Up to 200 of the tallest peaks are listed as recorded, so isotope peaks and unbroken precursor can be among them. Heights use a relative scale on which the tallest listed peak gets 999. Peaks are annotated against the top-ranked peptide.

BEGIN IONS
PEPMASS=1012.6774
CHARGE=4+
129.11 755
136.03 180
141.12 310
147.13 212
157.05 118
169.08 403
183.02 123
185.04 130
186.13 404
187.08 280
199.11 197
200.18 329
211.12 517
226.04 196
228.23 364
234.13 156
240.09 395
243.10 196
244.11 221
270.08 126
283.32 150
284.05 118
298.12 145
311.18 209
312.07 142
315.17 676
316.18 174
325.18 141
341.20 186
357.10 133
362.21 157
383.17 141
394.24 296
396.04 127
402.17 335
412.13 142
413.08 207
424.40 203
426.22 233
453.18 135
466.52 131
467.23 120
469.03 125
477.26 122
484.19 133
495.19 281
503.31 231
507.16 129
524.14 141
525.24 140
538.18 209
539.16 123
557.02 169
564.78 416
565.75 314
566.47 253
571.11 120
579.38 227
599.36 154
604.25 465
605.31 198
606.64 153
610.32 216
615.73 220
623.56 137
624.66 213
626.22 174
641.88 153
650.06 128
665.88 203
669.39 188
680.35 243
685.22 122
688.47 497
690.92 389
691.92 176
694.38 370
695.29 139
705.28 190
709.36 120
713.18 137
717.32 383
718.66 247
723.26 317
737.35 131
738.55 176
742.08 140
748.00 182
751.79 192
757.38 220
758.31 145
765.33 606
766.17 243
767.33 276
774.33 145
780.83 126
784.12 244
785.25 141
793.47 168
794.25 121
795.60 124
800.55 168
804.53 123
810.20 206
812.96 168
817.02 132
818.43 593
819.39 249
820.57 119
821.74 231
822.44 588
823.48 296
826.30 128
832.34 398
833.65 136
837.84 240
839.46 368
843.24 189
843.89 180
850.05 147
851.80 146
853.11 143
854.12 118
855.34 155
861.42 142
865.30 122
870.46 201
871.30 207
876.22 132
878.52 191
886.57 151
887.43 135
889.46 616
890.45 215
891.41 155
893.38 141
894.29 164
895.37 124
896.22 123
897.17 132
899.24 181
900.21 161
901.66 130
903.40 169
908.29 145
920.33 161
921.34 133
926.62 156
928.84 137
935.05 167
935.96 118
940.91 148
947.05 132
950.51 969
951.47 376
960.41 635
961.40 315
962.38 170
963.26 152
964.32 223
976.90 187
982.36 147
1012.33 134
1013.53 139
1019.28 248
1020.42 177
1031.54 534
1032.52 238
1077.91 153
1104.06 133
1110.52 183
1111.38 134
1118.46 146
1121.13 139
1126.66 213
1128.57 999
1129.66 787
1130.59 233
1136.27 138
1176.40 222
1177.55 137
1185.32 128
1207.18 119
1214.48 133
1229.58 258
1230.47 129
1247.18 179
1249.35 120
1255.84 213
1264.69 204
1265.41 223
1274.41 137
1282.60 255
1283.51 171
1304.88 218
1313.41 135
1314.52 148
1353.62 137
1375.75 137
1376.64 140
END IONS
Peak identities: {"147.13": "y(1)+", "315.17": "y(3)+", "402.17": "y(4)+", "503.31": "y(5)+", "604.25": "y(6)+", "717.32": "y(7)+", "818.43": "y(8)+", "889.46": "y(9)+", "960.41": "y(10)+", "1031.54": "y(11)+", "1128.57": "y(12)+", "564.78": "y(12)++", "228.23": "b(2)+", "325.18": "b(3)+", "495.19": "b(5)+", "694.38": "b(7)+", "765.33": "b(8)+", "822.44": "b(9)+", "950.51": "b(10)+", "1375.75": "b(14)+", "688.47": "b(14)++", "129.11": "y(1)-H2O+", "211.12": "b(2)-NH3+", "477.26": "b(5)-H2O+", "200.18": "a(2)+ or y(2)-H2O+", "605.31": "y(6)+ 13C", "695.29": "b(7)+ 13C", "766.17": "b(8)+ 13C", "819.39": "y(8)+ 13C", "823.48": "b(9)+ 13C", "890.45": "y(9)+ 13C", "951.47": "b(10)+ 13C", "961.40": "y(10)+ 13C", "1032.52": "y(11)+ 13C", "1129.66": "y(12)+ 13C", "1376.64": "b(14)+ 13C"}
Leading candidate: ARPVAAQAGKPEAKS[+79.9663]S[+79.9663]EES[+79.9663]ES[+79.9663]DSGETPAAATLTTSPAK
P(correct): 15%
Close rivals: ARPVAAQAGKPEAKS[+79.9663]SEES[+79.9663]ES[+79.9663]DS[+79.9663]GETPAAATLTTSPAK (confidence 15%); ARPVAAQAGKPEAKS[+79.9663]S[+79.9663]EES[+79.9663]ESDS[+79.9663]GETPAAATLTTSPAK (confidence 10%); ARPVAAQAGKPEAKSS[+79.9663]EES[+79.9663]ES[+79.9663]DS[+79.9663]GETPAAATLTTSPAK (confidence 10%)
Same sequence; the site is what is uncertain.

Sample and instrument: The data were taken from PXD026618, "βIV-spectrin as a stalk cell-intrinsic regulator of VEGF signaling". Sample: Mus musculus. The sample: material: endothelial cells; extract: phosphopeptide enrichment, TiO2. The mass spectrometer used for acquisition was Orbitrap Fusion Lumos. Fragment masses are of low resolution, good to about 0.5 m/z.